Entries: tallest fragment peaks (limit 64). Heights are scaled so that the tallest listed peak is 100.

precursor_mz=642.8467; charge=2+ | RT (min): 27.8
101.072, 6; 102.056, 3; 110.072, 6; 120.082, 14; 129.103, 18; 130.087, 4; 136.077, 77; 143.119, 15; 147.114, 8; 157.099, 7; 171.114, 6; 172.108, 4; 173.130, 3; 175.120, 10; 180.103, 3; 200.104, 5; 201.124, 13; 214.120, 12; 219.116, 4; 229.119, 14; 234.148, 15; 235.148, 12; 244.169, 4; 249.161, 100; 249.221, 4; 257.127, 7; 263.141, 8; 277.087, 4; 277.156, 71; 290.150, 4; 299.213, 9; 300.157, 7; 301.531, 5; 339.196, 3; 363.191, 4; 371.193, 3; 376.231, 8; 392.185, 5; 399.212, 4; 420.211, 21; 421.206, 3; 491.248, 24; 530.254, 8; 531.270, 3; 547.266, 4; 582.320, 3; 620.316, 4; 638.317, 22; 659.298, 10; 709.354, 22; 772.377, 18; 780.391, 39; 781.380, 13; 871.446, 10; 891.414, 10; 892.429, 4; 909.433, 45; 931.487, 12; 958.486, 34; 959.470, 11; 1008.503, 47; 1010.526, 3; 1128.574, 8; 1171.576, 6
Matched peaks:
175.120  y1 +R
399.212  y3 +SH
530.254  y4 +M
659.298  y5 +E
772.377  y6 +L
871.446  y7 +V
958.486  y8 +S
157.099  b2 +GV
214.120  b3 +G
129.103  a2
102.056  E immonium
110.072  H immonium
Possible identities: {"GVGISVLEMSHR": 0.99}
PTMs: none | Chemical formula: C54H93N17O17S | Bond coverage: 9 of 11 | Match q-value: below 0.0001 | Precursor neutral mass: 1283.679 Da
Likely also present: LYVEAAFAGESK (2+), giving y1 147.114, y2 234.148, b2 277.156, y3 363.191, y4 420.211, y5 491.248, y6 638.317, y7 709.354, y8 780.391, y9 909.433, y10 1008.503, y11 1171.576

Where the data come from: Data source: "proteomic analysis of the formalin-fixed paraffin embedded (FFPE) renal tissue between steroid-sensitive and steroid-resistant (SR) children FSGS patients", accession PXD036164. Derived from Homo sapiens. Experimental condition: material: kidney biopsy, formalin-fixed paraffin-embedded; clinical group: focal segmental glomerulosclerosis (children). The protein sample was treated with trypsin for digestion. Recorded with HCD fragmentation (instrument: Q Exactive HF).